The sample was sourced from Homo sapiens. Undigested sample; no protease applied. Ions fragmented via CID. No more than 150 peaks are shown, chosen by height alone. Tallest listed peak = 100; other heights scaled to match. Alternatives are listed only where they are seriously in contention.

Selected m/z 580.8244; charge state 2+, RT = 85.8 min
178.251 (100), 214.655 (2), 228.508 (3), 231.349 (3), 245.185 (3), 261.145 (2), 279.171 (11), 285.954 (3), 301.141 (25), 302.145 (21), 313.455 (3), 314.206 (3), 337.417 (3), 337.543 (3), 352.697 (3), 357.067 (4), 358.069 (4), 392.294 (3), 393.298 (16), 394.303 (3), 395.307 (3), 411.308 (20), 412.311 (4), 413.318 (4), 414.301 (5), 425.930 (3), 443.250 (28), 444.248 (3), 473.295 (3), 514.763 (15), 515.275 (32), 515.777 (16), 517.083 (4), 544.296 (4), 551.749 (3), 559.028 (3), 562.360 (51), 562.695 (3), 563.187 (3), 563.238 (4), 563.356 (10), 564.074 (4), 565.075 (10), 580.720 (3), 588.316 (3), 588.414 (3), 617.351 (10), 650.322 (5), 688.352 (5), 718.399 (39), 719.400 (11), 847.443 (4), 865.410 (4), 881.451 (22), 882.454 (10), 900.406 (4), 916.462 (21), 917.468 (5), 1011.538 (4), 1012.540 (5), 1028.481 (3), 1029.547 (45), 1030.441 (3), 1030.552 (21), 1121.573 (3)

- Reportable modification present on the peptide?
  Nope.

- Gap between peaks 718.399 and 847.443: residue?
  The separation is 129.044, consistent with glutamate (E) at residue mass 129.043.

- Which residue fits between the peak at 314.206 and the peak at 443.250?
  Taking the difference yields 129.044, in agreement with glutamate (E), residue mass 129.043.

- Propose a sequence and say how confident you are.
  SLLETGSDLLL
Assignment confidence: 99%
Runners-up: -

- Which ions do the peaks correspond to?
  1029.547 (b10); 718.399 (y7); 443.250 (b4); 916.462 (b9); 1030.552 (b10 iso1); 719.400 (y7 iso1); 617.351 (y6); 917.468 (b9 iso1); 688.352 (b7); 847.443 (y8); 544.296 (b5); 1011.538 (b10-H2O); 473.295 (y4); 245.185 (y2); 314.206 (b3)

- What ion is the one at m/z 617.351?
  m/z 617.351 = y6; the last 6 residues (GSDLLL), charge 1+.

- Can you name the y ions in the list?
  y2, y4, y6, y7 and y8.

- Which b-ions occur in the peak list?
  b3, b4, b5, b7, b9 and b10.